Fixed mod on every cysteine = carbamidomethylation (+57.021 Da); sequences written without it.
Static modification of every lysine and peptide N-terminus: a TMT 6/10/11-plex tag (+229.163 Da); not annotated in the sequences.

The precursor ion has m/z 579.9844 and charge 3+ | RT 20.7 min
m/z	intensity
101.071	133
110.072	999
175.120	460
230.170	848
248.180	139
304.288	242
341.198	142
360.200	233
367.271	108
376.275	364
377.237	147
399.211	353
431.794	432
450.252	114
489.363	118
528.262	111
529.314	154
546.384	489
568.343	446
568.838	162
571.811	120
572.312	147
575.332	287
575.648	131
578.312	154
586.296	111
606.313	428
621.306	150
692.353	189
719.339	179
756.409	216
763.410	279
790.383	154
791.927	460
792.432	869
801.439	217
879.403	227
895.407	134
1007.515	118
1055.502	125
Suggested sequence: IGEHMEEHGIK [99%]
Modified residues: only the fixed ones; Chemical formula: C70[13C]8H126N18[15N]2O22S; Monoisotopic mass: 1736.9285 Da; Explained intensity: 33%; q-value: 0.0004; From protein: Thioredoxin reductase 1, cytoplasmic (Txnrd1, O89049); Residues: 236-246
Fragment assignments:
y1	376.275
y2	489.363
y3	546.384
b3	529.314
b5++	399.211
b7	1055.502
b7++	528.262
H immonium	110.072
whole tag	230.170

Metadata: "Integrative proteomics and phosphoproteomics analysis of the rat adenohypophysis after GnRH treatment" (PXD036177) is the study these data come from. Sample species: Rattus norvegicus. Sample details: material: adenohypophysis; multiplexed conditions: negative control and GnRH (gonadorelin) treated. Protein cleavage by trypsin. Peptides were fragmented with HCD and the spectra were recorded on Q Exactive HF.